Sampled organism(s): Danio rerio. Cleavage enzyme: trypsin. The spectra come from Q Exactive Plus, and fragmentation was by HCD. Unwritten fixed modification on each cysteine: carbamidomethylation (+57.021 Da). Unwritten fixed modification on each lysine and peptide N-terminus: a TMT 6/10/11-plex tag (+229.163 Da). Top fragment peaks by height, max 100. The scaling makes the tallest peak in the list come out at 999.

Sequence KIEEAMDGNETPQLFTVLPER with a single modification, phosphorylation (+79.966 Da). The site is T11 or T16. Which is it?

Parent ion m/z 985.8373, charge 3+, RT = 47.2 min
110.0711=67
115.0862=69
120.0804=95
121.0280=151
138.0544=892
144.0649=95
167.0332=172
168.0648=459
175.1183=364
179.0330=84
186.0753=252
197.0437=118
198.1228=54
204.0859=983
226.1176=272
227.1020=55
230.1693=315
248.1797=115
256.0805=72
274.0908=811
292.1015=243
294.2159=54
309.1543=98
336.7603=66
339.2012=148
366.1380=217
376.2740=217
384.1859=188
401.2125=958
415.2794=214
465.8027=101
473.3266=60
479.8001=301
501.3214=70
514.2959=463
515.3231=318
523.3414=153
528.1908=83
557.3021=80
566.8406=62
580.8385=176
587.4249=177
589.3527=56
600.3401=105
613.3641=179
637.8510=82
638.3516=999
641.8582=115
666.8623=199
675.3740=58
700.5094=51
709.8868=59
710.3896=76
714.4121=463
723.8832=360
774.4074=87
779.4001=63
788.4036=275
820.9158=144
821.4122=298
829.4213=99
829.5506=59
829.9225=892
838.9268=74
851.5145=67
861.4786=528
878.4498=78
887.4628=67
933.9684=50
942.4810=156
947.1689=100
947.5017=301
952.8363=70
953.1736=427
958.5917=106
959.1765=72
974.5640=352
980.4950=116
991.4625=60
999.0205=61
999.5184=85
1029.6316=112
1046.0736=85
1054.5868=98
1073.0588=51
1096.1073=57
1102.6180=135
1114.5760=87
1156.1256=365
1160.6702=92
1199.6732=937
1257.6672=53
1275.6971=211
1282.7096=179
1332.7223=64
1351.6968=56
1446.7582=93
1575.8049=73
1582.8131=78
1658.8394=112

Modification site T11, peptide KIEEAMDGNET(ph)PQLFTVLPER. T11, not T16, is consistent with y6 at 714.4121, y7 at 861.4786 and y10 at 1199.6732.

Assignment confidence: 0.99
Assigned peaks:
120.0804,imm(F)
175.1183,y1
198.1228,PQ-CO internal
226.1176,PQ internal
227.1020,PE internal
230.1693,cleaved tag
294.2159,b1^2+
339.2012,PQL internal
384.1859,y3-NH3
401.2125,y3
415.2794,b3^2+
479.8001,b4^2+
514.2959,y4
515.3231,b5^2+
580.8385,b6^2+
587.4249,b1
600.3401,y10^2+
613.3641,y5
638.3516,b7^2+
641.8582,y11-H3PO4^2+
666.8623,b8^2+
700.5094,b2
714.4121,y6
723.8832,b9^2+
779.4001,b10-H2O^2+
788.4036,b10^2+
829.5506,b3
829.9225,b11-H3PO4^2+
861.4786,y7
878.4498,b12-H3PO4^2+
942.4810,b13-H3PO4^2+
953.1736,precursor-H3PO4^3+
958.5917,b4
974.5640,y8
991.4625,b13^2+
999.0205,b14-H3PO4^2+
999.5184,b14-H3PO4^2+ isotope
1029.6316,b5
1102.6180,y9
1160.6702,b6
1199.6732,y10
1275.6971,b7
1282.7096,y11-H3PO4
1332.7223,b8
1446.7582,b9
1575.8049,b10
1582.8131,y14-H3PO4
1658.8394,b11-H3PO4